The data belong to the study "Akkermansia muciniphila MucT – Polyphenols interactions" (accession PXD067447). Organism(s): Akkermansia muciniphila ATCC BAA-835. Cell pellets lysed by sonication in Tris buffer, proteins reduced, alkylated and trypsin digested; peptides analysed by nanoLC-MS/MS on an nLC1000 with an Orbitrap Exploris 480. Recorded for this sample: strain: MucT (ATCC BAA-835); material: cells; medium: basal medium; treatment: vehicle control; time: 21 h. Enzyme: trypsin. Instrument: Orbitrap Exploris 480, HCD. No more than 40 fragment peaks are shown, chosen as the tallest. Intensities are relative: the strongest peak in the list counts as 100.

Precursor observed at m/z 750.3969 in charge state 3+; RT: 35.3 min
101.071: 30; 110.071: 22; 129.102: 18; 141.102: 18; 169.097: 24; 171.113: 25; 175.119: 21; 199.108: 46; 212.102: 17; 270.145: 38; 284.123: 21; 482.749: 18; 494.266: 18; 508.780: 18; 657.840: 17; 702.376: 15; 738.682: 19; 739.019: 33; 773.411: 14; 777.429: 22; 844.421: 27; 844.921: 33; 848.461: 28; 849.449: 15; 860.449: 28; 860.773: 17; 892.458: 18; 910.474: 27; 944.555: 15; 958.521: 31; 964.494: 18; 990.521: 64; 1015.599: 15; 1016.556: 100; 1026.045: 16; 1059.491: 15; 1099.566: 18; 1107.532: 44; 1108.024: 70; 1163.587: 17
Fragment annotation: 175.119: y1 +R | 777.429: y6 | 848.461: y7 +A | 1016.556: y9 +PA | 508.780: y9++ | 1163.587: y10 +M[+15.9949] | 892.458: y16++ | 990.521: y18++ +PV | 1026.045: y19++ +A | 199.108: b2 +TP | 270.145: b3 +A | 494.266: b10++ | 958.521: y18-CH4SO++ | 171.113: a2 | 141.102: internal-PA-CO | 169.097: internal-PA | 110.071: imm(H)
Assignment: TPAPVAALHEVM[+15.9949]PAAFNELVR
Estimated confidence: fairly high
PTMs: oxidation on M12
Molecular formula: C101H161N27O29S
Share of listed intensity explained: 49%
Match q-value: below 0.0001
Source protein: Pyruvate, phosphate dikinase (Amuc_1974, B2UNS1)
Position in protein: 311-331
Protein's organism: Akkermansia muciniphila
Measured neutral mass: 2248.169 Da